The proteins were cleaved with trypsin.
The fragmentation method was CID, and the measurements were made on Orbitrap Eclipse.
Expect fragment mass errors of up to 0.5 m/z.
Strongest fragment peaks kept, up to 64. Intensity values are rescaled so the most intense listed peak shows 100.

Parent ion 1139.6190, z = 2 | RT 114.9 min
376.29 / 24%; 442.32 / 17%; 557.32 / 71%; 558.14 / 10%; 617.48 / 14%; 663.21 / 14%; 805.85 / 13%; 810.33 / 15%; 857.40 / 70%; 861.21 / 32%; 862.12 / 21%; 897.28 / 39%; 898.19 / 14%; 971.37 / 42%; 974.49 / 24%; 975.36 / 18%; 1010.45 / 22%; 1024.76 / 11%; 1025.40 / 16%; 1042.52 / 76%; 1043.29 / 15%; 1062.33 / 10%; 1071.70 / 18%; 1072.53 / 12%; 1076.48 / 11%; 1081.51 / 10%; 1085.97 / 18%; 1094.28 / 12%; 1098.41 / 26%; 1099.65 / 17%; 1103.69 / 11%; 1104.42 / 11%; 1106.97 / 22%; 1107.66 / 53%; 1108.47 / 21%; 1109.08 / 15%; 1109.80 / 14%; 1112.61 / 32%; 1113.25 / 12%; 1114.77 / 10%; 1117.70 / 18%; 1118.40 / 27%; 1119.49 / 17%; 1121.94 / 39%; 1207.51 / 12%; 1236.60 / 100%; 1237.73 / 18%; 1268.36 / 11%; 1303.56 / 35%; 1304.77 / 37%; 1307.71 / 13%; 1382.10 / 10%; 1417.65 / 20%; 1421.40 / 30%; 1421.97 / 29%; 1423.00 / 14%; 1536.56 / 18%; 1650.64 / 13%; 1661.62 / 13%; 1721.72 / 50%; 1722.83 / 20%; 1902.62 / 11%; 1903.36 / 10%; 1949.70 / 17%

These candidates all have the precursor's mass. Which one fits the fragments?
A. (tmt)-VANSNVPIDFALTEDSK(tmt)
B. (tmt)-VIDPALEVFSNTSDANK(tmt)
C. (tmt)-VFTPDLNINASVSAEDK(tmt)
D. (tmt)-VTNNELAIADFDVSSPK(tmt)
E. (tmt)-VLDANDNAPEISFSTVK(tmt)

It's E: (tmt)-VLDANDNAPEISFSTVK(tmt).

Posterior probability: 0.99
Peak labels:
y1+ 376.29
b2+ 442.32
b3+ 557.32
b3+ iso1 558.14
y4+ 663.21
y5+ 810.33
b6+ 857.40
y14++ 861.21
y6+ 897.28
y6+ iso1 898.19
b7+ 971.37
y7+ 1010.45
b8-NH3+ 1025.40
b8+ 1042.52
y9+ 1236.60
y9+ iso1 1237.73
b10+ 1268.36
y10+ 1307.71
y11+ 1421.40
y12+ 1536.56
y13+ 1650.64
y14+ 1721.72
y14+ iso1 1722.83
b16+ 1902.62
y16+ 1949.70